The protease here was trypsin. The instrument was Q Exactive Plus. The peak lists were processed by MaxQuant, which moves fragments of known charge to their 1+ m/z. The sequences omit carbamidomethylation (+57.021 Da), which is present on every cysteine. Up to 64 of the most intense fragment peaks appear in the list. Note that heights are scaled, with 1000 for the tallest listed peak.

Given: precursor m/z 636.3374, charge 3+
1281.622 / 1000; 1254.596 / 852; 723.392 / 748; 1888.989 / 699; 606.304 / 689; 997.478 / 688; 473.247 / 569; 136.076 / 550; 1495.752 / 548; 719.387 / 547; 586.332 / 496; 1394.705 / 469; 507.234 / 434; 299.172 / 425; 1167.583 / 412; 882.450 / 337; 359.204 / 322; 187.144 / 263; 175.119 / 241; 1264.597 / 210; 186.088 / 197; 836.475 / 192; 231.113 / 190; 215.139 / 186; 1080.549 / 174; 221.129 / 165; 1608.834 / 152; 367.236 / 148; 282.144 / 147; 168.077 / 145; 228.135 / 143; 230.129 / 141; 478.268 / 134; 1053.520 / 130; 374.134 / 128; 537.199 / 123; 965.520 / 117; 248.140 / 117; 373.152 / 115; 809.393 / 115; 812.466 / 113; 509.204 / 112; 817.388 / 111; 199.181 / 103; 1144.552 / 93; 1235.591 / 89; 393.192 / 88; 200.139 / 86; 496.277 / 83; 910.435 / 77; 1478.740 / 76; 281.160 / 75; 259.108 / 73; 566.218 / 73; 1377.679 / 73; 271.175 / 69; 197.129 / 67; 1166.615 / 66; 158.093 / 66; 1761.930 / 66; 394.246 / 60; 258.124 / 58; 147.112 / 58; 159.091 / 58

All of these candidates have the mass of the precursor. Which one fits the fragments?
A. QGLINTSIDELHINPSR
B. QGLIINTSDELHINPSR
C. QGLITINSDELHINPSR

Best fit: C
Totals of matched b and y ions: 12 for A, 13 for B and 15 for C.

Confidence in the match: very strong, 99%
Ion assignments: 1281.622 y11, 723.392 y6, 473.247 y4, 1495.752 y13, 586.332 y5, 1394.705 y12, 299.172 b3, 1167.583 y10, 359.204 y3, 187.144 int. IT-CO, 175.119 y1, 1264.597 y11-NH3, 186.088 b2, 836.475 y7, 215.139 int. IT, 1080.549 y9, 1608.834 y14, 282.144 b3-NH3, 168.077 b2-H2O, 228.135 int. IN, 1053.520 b10-H2O, 965.520 y8, 200.139 int. IN-CO, 496.277 b5-NH3, 281.160 b3-H2O, 1377.679 y12-NH3, 271.175 a3, 197.129 int. IT-H2O, 1166.615 b11-H2O, 158.093 a2, 1761.930 y16-NH3, 394.246 b4-H2O